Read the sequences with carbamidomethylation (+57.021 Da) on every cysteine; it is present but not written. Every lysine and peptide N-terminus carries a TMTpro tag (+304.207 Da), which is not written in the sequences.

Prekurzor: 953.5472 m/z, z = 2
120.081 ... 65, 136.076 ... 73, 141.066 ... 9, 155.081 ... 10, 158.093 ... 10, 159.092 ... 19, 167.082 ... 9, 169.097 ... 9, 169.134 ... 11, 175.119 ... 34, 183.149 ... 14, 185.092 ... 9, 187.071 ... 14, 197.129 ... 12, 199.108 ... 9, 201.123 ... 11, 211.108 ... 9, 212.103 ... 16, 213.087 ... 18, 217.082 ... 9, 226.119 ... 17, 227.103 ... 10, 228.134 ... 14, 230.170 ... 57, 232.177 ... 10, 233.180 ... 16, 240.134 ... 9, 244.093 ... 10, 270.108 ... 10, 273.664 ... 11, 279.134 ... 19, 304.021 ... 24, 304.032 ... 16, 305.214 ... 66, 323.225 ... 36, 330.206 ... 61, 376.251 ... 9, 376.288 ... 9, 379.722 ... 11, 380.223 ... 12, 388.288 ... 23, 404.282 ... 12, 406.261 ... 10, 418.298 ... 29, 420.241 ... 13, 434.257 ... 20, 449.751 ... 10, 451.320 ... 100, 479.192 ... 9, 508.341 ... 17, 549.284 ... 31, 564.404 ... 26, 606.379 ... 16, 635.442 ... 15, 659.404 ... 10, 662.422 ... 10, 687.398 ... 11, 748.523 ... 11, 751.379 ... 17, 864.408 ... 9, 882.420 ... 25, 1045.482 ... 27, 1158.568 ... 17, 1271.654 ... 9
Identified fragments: immonium Y (136.076), tag ion (305.214), a1 (406.261), b1 (434.257), y1 (451.320), b2 (549.284), y2 (564.404), y3 (635.442), y4 (748.523), b4 (751.379), b5-H2O (864.408), b5 (882.420), b6 (1045.482), b7 (1158.568), b8 (1271.654)
First choice: EDTTMYLLALK
Assignment confidence: 99%
Runners-up: n/a
Mods: only the fixed ones
Precursor error: +1.1 ppm
Intensity explained: 36%
Bond coverage: 9 of 10
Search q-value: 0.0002
Precursor neutral mass: 1905.080 Da

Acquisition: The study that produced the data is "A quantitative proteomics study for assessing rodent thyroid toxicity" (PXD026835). Taxonomy: Rattus norvegicus. Sample conditions: strain: Wistar (RjHan:WI), male; material: liver; fraction: 2. The peptides result from digestion with trypsin. MS instrument: Q Exactive HF | fragmentation: HCD.